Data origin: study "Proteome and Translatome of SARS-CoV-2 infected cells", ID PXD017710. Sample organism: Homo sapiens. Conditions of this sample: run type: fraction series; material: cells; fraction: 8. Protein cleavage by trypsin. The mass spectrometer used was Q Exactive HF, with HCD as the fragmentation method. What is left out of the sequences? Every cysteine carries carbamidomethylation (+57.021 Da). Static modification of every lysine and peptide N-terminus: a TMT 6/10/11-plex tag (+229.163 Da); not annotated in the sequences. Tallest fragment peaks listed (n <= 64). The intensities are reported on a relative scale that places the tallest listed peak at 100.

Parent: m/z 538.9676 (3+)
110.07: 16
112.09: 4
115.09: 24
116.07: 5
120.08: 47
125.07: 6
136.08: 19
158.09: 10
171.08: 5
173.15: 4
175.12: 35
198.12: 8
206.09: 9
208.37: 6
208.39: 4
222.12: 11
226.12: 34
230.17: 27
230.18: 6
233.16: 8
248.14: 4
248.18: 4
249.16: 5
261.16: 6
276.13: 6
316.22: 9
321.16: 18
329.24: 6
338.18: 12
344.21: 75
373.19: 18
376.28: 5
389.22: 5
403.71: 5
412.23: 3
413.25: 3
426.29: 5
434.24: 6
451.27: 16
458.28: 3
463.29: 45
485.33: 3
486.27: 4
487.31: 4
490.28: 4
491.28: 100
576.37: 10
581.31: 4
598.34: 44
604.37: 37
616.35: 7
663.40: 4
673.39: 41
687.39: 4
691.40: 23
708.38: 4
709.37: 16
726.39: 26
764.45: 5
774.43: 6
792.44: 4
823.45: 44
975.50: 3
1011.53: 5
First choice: NFLSTPQFLYR (99%)
Precursor error: +2.5 ppm; Explained intensity: 83%; From protein: Derlin-1 (DERL1, Q9BUN8); Location: 198-208; Protein's organism: Homo sapiens; Order not fixed by the main ion series: none
Ion assignments: 112.09: imm. R-NH3; 120.08: imm. F; 136.08: imm. Y; 158.09: y1-NH3; 175.12: y1; 198.12: internal-PQ-CO; 226.12: internal-PQ; 230.17: intact tag; 233.16: internal-FL-CO; 248.14: internal-QF-CO; 261.16: internal-FL; 276.13: internal-QF; 316.22: a1; 321.16: y2-NH3; 338.18: y2; 344.21: b1; 373.19: internal-PQF; 389.22: internal-QFL; 403.71: y6-NH3^2+; 412.23: y6^2+; 434.24: y3-NH3; 451.27: y3; 463.29: a2; 486.27: internal-PQFL; 491.28: b2; 576.37: a3; 581.31: y4-NH3; 598.34: y4; 604.37: b3; 663.40: a4; 673.39: b4-H2O; 691.40: b4; 709.37: y5-NH3; 726.39: y5; 764.45: a5; 774.43: b5-H2O; 792.44: b5; 823.45: y6; 1011.53: y8